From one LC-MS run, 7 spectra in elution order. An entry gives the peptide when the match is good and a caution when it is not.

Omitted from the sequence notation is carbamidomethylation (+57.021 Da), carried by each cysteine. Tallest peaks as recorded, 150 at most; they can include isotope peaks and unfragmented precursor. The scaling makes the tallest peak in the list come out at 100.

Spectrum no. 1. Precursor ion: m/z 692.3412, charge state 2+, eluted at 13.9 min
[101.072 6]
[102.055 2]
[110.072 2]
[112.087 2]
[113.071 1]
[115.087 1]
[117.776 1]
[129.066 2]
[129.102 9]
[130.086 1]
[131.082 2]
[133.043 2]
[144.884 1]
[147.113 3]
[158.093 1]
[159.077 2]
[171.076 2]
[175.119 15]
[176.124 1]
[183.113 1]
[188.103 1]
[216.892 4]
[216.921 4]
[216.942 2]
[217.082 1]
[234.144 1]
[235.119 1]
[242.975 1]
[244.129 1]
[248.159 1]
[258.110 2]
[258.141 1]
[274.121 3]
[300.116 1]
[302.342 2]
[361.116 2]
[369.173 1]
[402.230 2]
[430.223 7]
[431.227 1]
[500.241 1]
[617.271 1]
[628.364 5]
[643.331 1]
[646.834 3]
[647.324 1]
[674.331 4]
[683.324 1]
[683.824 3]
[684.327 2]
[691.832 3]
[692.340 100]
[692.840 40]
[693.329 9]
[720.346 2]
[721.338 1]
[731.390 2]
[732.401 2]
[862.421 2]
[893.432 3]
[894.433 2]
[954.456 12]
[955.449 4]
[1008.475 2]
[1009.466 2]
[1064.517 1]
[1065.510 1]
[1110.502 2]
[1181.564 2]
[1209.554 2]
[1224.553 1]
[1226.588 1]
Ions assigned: 175.119 y1 | 720.346 y7 | 954.456 y9 | 274.121 b2 | 430.223 b3 | 1110.502 b10 | 1209.554 b11 | 158.093 y1-NH3 | 402.230 a3 | 1181.564 a11 | 683.824 precursor-NH3(2+) | 692.340 precursor(2+) | 110.072 immonium H | 112.087 immonium R-NH3 | 133.043 immonium C(cam) | 176.124 y1+i | 431.227 b3+i | 684.327 precursor-NH3(2+)+i | 692.840 precursor(2+)+i
ID: ICRPHGNSGMVR
Reliability: fairly high
Calculated monoisotopic mass: 1382.6660 Da | Precursor mass error: +1.4 ppm | Observed mass: 1382.668 Da

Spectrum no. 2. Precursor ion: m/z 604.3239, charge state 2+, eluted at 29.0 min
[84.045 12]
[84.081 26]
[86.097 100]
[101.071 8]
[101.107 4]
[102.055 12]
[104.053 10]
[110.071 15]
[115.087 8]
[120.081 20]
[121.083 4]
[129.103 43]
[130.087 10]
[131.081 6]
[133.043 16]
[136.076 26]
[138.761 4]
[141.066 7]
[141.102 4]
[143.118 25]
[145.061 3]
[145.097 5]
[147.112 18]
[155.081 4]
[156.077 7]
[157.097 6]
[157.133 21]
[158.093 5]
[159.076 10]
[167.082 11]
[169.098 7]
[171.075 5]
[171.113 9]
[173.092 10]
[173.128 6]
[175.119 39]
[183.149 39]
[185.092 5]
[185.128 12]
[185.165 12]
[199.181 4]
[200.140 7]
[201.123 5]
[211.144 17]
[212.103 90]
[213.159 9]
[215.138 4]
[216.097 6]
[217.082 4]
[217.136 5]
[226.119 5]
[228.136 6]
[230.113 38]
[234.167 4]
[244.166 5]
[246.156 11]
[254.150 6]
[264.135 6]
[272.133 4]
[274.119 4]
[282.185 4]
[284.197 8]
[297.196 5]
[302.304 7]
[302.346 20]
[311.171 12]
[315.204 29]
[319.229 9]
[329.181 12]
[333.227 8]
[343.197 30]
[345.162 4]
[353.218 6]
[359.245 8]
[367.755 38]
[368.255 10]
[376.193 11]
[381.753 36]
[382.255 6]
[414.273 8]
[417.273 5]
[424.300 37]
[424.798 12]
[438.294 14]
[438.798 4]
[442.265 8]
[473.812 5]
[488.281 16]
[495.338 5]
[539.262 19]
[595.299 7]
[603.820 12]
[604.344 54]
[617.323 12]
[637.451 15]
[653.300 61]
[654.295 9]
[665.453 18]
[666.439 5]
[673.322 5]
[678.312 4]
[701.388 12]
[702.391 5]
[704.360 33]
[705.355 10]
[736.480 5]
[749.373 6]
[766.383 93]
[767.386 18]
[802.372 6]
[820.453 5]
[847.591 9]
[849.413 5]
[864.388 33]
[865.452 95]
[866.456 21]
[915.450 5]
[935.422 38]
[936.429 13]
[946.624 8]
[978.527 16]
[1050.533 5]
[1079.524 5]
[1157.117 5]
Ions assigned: 175.119 y1 | 376.193 y3 | 539.262 y4 | 653.300 y5 | 766.383 y6 | 865.452 y7 | 978.527 y8 | 159.076 b2 | 230.113 b3 | 343.197 b4 | 442.265 b5 | 158.093 y1-NH3 | 272.133 y2-NH3 | 141.066 b2-H2O | 212.103 b3-H2O | 131.081 a2 | 315.204 a4 | 414.273 a5 | 284.197 int. AIV | 86.097 immonium L/I | 136.076 immonium Y | 767.386 y6+i | 866.456 y7+i
ID: ASAIVLNYSNR
Reliability: medium
Not ruled out: ASALVLNYSNR [very low]
Observed mass: 1206.633 Da

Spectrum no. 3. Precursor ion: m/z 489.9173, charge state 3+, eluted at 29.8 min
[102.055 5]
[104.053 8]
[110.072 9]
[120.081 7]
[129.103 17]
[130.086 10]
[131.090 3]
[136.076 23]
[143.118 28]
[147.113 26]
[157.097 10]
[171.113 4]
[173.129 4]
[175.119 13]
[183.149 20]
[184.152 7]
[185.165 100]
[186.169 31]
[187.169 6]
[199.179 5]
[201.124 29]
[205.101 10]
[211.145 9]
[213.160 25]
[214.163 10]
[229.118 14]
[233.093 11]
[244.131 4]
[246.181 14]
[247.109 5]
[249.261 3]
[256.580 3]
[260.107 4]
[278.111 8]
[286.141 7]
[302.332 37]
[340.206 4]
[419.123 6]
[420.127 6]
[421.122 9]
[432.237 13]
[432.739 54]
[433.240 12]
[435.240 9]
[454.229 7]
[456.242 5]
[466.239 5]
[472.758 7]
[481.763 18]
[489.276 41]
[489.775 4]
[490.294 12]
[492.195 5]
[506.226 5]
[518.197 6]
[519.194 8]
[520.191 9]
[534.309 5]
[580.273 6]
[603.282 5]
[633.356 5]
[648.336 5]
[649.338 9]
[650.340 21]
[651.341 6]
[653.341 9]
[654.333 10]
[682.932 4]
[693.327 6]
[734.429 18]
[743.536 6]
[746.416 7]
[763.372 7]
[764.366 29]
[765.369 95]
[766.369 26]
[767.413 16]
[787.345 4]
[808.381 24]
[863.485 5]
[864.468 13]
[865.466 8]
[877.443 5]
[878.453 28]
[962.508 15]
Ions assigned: 147.113 y1 | 435.240 y3 | 534.309 y4 | 734.429 y6 | 962.508 y8 | 481.763 y8(2+) | 229.118 b2 | 506.226 b4 | 603.282 b5 | 129.103 y1-H2O | 130.086 y1-NH3 | 472.758 y8-H2O(2+) | 201.124 a2 | 102.055 immonium E | 104.053 immonium M | 136.076 immonium Y
ID: VEYNPMTVVCKK
Reliability: high
Calculated monoisotopic mass: 1466.7262 Da | Precursor mass error: +2.7 ppm | Observed mass: 1466.730 Da

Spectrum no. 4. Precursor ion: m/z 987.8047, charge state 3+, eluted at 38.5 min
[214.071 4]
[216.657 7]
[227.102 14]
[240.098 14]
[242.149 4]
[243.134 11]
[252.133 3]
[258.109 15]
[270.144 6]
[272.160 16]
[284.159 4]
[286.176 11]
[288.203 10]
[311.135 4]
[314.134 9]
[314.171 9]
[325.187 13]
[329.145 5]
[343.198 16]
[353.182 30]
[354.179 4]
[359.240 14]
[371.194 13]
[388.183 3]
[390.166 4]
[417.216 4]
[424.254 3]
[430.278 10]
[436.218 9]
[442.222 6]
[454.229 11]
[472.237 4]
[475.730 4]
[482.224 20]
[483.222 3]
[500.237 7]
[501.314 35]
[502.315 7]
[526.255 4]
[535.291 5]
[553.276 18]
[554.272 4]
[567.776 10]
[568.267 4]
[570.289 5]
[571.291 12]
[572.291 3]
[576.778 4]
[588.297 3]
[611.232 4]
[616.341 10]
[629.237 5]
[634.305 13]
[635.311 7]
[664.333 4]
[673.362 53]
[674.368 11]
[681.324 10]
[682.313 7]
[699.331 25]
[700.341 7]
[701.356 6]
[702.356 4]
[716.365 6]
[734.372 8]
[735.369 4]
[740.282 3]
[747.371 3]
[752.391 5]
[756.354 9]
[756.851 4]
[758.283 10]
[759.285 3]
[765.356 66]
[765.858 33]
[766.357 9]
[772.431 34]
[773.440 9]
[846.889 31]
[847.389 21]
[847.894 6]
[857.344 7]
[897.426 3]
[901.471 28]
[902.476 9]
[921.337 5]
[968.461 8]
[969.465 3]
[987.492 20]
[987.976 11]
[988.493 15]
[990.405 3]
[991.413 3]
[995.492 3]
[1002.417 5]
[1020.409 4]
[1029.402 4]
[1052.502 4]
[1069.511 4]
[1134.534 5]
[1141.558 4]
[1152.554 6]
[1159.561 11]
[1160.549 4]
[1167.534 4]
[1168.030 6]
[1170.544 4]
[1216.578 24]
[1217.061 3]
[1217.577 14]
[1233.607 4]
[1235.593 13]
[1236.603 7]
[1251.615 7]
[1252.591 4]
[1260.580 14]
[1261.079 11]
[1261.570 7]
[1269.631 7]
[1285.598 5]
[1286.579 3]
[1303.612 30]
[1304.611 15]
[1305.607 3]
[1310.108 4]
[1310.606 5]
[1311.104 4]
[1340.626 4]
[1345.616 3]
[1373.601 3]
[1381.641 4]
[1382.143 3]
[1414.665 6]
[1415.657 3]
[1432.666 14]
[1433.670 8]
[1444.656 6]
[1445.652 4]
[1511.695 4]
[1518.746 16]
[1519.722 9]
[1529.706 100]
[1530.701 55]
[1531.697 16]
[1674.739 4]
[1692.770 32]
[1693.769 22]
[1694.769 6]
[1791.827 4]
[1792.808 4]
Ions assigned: 1235.593 y12 | 1518.746 y15 | 1052.502 y20(2+) | 1167.534 y22(2+) | 1217.061 y23(2+) | 1260.580 y24(2+) | 1310.108 y25(2+) | 897.426 y26(3+) | 272.160 b3 | 343.198 b4 | 325.187 b4-H2O | 424.254 b5-H2O | 1168.030 y22(2+)+i | 1236.603 y12+i | 1261.079 y24(2+)+i | 1261.570 y24(2+)+2i | 1310.606 y25(2+)+i | 1311.104 y25(2+)+2i
ID: TVAAVSVDDDGIYHPSVPAGYEESAANVK
Reliability: fairly high
Calculated monoisotopic mass: 2960.4040 Da | Precursor mass error: -3.9 ppm | Observed mass: 2960.392 Da

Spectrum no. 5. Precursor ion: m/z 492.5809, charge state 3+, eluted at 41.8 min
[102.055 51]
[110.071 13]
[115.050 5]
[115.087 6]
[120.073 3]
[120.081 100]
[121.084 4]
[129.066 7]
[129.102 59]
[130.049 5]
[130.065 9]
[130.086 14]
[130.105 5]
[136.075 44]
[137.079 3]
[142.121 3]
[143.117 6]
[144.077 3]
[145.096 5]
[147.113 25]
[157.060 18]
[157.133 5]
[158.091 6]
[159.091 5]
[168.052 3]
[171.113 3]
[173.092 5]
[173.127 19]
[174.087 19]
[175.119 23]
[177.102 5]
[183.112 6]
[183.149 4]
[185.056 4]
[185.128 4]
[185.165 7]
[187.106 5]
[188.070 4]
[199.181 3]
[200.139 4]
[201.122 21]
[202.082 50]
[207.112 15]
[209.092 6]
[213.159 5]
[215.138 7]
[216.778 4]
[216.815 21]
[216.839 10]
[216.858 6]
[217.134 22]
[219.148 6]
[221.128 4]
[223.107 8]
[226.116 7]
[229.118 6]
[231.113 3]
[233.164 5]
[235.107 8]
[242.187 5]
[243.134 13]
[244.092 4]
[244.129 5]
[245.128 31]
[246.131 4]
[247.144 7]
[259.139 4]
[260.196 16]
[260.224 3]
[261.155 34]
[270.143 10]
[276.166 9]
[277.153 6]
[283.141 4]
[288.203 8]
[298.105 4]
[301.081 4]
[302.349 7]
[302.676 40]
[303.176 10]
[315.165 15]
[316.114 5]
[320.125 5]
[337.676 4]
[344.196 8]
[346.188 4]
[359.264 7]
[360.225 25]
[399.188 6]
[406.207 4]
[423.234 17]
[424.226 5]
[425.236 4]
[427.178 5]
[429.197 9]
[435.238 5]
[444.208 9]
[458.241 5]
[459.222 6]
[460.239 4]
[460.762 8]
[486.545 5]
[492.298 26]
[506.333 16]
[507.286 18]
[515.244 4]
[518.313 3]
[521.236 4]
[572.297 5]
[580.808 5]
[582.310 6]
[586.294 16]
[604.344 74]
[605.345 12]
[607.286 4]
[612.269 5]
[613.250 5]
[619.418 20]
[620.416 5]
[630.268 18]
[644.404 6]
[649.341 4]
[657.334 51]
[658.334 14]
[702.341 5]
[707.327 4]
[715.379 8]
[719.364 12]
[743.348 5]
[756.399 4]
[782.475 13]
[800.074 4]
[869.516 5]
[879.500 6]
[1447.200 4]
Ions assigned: 147.113 y1 | 261.155 y2 | 360.225 y3 | 507.286 y4 | 604.344 y5 | 302.676 y5(2+) | 202.082 b2 | 315.165 b3 | 444.208 b4 | 515.244 b5 | 630.268 b6 | 743.348 b7 | 129.102 y1-H2O | 130.086 y1-NH3 | 244.129 y2-NH3 | 715.379 y6-H2O | 185.056 b2-NH3 | 427.178 b4-NH3 | 613.250 b6-NH3 | 174.087 a2 | 298.105 int. EAD-H2O | 316.114 int. EAD | 344.196 int. PFV | 429.197 int. IEAD | 458.241 int. PFVN | 102.055 immonium E | 120.081 immonium F | 121.084 immonium F+i | 303.176 y5(2+)+i | 605.345 y5+i
ID: SNIEADLEPFVNK
Reliability: fairly high
Calculated monoisotopic mass: 1474.7304 Da | Precursor mass error: -6.4 ppm | Observed mass: 1474.721 Da
Likely also present: NSYLFVLK (2+), giving 260.196 y2 | 359.264 y3 | 506.333 y4 | 619.418 y5 | 782.475 y6 | 869.516 y7

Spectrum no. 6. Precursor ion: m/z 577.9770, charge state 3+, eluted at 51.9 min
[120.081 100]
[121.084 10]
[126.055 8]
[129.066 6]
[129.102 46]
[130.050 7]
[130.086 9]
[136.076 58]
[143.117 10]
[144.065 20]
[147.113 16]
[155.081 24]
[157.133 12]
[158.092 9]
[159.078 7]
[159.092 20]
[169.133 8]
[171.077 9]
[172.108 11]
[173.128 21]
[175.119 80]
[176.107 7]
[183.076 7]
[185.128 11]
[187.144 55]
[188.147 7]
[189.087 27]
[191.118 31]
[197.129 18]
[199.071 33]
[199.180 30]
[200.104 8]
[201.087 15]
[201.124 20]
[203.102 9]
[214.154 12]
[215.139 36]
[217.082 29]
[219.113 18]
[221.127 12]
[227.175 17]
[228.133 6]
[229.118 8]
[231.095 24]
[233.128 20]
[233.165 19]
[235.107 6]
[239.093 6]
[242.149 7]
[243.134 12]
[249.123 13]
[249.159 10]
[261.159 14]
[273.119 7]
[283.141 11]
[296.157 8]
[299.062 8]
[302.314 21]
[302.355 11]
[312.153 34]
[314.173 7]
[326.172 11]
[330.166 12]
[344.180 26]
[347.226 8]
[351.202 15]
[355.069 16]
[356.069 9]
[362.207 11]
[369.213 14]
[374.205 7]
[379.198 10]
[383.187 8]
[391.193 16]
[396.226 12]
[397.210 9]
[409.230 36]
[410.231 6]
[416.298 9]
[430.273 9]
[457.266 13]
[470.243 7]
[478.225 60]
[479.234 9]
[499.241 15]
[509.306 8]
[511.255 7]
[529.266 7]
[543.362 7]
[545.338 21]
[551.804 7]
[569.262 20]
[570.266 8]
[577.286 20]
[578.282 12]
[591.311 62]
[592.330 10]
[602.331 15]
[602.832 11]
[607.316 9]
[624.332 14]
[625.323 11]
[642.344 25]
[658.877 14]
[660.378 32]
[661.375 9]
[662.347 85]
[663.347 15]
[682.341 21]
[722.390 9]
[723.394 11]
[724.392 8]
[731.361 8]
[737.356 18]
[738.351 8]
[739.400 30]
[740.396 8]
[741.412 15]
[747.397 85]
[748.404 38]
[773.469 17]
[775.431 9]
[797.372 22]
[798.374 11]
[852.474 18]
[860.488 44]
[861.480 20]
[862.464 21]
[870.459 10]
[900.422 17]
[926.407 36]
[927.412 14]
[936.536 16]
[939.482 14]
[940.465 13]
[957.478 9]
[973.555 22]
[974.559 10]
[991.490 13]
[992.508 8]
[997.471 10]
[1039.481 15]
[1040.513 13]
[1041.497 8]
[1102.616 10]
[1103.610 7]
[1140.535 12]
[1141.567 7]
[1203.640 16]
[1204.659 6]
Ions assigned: 175.119 y1 | 391.193 y3 | 478.225 y4 | 591.311 y5 | 296.157 y5(2+) | 662.347 y6 | 775.431 y7 | 862.464 y8 | 602.331 y11(2+) | 242.149 b2 | 529.266 b5 | 642.344 b6 | 741.412 b7 | 870.459 b8 | 957.478 b9 | 158.092 y1-NH3 | 273.119 y2-NH3 | 511.255 b5-H2O | 624.332 b6-H2O | 625.323 b6-NH3 | 723.394 b7-H2O | 939.482 b9-H2O | 940.465 b9-NH3 | 214.154 a2 | 314.173 int. LAE | 602.832 y11(2+)+i | 663.347 y6+i | 724.392 b7-H2O+i
ID: QLAESLVESLALSTDR
Reliability: high
Calculated monoisotopic mass: 1730.9050 Da | Precursor mass error: +2.4 ppm | Observed mass: 1730.909 Da
Likely also present: DTILFTLEDLCPHR (3+), giving 217.082 b2 | 330.166 b3 | 409.230 y3 | 569.262 y4 | 682.341 y5 | 797.372 y6

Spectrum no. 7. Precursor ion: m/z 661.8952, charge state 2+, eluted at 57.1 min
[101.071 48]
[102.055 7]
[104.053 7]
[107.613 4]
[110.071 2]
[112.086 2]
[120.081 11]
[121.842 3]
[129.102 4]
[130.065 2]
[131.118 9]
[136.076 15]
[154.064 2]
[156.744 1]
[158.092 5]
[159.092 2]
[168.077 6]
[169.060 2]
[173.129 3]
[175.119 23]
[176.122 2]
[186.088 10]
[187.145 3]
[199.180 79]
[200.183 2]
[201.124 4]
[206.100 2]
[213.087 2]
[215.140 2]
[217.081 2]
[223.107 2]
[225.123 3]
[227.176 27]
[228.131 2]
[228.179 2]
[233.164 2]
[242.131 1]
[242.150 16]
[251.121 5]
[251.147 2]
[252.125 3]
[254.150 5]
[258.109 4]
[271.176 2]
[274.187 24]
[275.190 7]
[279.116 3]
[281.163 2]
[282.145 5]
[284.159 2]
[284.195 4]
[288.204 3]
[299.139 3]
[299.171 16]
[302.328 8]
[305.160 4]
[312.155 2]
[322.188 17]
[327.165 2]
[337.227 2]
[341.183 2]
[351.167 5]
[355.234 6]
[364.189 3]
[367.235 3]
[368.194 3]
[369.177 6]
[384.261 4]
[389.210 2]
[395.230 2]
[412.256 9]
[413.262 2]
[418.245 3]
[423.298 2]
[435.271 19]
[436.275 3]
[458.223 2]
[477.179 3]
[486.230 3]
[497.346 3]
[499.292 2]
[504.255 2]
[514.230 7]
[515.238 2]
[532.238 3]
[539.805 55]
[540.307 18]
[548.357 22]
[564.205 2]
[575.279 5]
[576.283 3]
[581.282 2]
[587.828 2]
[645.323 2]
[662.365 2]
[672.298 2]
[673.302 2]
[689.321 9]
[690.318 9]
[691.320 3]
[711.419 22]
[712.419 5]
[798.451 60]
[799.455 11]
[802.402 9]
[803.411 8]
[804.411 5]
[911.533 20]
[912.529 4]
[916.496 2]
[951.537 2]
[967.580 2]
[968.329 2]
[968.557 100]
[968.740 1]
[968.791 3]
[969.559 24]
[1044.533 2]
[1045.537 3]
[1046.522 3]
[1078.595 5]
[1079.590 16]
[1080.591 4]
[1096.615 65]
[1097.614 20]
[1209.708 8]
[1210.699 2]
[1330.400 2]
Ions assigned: 175.119 y1 | 322.188 y2 | 435.271 y3 | 548.357 y4 | 711.419 y5 | 798.451 y6 | 911.533 y7 | 968.557 y8 | 1096.615 y9 | 1209.708 y10 | 227.176 b2 | 355.234 b3 | 412.256 b4 | 158.092 y1-NH3 | 305.160 y2-NH3 | 418.245 y3-NH3 | 951.537 y8-NH3 | 1078.595 y9-H2O | 1079.590 y9-NH3 | 539.805 y9-H2O(2+) | 337.227 b3-H2O | 395.230 b4-NH3 | 199.180 a2 | 384.261 a4 | 173.129 int. LS-CO | 186.088 int. QG | 201.124 int. LS | 242.150 int. LQ | 299.171 int. LQG | 364.189 int. LSY | 101.071 immonium Q | 112.086 immonium R-NH3 | 120.081 immonium F | 136.076 immonium Y | 176.122 y1+i | 200.183 a2+i | 228.179 b2+i | 413.262 b4+i | 436.275 y3+i | 540.307 y9-H2O(2+)+i | 712.419 y5+i | 799.455 y6+i | 912.529 y7+i | 969.559 y8+i | 1080.591 y9-NH3+i | 1097.614 y9+i
ID: ILQGLSYLLFR
Reliability: high
Calculated monoisotopic mass: 1321.7758 Da | Precursor mass error: +0.0 ppm | Observed mass: 1321.776 Da

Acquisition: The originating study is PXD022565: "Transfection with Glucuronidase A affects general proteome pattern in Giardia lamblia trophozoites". Sample source (organism): Giardia duodenalis assemblage B. The sample: strain: WBC6; material: trophozoites; genotype: wild type (untransfected); medium: modified TYI-S-33. Protein digestion was performed with trypsin. Fragmentation was carried out by HCD, with Q Exactive HF as the instrument.